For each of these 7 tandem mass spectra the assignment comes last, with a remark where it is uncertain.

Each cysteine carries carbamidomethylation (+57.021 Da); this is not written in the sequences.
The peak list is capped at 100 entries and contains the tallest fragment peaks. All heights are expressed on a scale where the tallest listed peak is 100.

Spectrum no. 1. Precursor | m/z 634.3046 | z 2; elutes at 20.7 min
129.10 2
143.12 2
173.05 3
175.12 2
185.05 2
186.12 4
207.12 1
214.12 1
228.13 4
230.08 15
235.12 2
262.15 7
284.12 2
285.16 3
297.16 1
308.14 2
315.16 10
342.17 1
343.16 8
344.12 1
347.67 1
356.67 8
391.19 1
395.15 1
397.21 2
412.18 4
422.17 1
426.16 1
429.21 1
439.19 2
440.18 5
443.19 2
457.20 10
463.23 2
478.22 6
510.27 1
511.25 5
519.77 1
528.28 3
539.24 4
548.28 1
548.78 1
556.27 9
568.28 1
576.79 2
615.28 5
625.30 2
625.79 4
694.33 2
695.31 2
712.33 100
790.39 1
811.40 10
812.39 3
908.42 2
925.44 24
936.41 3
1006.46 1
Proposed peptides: not identified

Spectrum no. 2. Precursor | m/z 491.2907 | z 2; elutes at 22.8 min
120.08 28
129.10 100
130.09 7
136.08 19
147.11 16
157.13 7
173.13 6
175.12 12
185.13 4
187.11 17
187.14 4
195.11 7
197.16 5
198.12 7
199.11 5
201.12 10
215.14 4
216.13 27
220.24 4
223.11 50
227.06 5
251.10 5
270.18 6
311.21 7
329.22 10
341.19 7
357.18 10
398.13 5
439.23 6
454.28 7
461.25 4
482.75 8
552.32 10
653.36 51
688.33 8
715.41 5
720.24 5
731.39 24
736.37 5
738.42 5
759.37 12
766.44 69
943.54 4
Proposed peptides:
  SKLTLTYR: strong
Modified residues: none; Bonds covered: 5 of 7; Taxon: Caenorhabditis elegans
Assigned peaks: 136.08 = imm(Y) | 175.12 = y1 | 198.12 = b2-H2O | 199.11 = b2-NH3 | 216.13 = b2 | 311.21 = b3-H2O | 329.22 = b3 | 439.23 = y3 | 552.32 = y4 | 653.36 = y5 | 766.44 = y6

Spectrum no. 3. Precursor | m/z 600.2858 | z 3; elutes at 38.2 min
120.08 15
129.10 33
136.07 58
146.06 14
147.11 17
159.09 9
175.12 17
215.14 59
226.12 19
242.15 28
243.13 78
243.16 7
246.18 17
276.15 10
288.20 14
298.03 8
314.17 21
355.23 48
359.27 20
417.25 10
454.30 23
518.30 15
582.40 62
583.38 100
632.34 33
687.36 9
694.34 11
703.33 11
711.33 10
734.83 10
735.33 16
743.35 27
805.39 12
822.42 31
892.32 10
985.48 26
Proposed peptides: unknown

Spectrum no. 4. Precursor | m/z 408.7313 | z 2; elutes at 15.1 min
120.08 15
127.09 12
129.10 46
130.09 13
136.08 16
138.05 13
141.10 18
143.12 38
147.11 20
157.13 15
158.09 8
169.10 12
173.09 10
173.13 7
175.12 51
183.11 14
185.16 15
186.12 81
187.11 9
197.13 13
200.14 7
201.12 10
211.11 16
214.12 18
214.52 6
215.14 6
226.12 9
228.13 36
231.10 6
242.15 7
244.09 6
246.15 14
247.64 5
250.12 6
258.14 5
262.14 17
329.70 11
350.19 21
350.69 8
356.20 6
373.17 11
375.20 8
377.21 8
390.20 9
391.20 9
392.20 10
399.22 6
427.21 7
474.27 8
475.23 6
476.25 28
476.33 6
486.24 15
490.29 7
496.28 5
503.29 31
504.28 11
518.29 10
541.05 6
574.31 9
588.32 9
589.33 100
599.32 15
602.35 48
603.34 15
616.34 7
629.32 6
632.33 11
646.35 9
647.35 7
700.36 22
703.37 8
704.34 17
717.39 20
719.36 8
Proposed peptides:
  VQLTEAR: very strong
Modified residues: none; Bonds covered: 6 of 6; Taxon: Caenorhabditis elegans
Assigned peaks: 158.09 = y1-NH3 | 175.12 = y1 | 200.14 = a2 | 211.11 = b2-NH3 | 228.13 = b2 | 246.15 = y2 | 350.19 = y6-H2O(2+) | 350.69 = y6-NH3(2+) | 375.20 = y3 | 476.25 = y4 | 589.33 = y5 | 700.36 = y6-NH3 | 717.39 = y6

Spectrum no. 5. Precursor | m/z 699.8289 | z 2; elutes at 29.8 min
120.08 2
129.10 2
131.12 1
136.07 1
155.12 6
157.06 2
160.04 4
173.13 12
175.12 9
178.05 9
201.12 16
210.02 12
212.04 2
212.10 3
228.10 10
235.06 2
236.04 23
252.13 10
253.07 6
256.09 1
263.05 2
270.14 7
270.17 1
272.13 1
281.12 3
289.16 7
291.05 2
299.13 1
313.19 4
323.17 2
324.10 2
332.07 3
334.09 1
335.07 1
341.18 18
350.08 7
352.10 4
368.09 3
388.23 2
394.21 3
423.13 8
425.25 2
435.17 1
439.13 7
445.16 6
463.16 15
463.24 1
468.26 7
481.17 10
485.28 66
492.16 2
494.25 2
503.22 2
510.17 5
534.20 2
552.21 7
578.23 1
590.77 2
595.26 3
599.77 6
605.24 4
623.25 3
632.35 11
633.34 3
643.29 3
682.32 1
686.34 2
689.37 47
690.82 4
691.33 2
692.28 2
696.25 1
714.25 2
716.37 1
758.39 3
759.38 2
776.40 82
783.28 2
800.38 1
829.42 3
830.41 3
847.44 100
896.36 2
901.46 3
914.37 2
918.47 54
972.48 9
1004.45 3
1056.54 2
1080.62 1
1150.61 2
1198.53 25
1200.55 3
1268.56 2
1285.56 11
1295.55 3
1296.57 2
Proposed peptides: no confident match

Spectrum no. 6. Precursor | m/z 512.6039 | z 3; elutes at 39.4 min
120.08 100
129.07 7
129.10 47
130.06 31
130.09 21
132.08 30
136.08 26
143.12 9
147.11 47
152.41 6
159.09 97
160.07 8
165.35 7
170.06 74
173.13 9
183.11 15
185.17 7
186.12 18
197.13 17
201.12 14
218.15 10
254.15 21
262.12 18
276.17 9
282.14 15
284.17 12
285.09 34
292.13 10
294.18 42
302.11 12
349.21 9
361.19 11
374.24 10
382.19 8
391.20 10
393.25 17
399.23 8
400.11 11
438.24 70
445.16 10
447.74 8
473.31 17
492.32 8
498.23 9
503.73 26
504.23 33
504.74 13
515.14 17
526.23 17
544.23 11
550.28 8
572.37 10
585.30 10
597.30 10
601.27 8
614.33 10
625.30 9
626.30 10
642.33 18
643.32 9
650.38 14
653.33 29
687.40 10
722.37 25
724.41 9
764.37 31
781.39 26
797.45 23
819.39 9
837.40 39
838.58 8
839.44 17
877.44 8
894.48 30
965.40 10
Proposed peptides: no confident match

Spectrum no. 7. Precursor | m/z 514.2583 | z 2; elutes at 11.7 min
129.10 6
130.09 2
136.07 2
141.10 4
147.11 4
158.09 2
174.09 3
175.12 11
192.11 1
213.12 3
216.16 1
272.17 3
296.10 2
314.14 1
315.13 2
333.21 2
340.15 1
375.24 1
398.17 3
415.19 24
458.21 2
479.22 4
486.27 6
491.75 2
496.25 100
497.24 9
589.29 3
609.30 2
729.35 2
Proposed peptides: unidentified

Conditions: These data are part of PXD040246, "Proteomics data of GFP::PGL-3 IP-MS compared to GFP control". In terms of species, the sample is from Caenorhabditis elegans. The digestion used trypsin. Mass spectrometer Orbitrap Exploris 480, fragmentation HCD.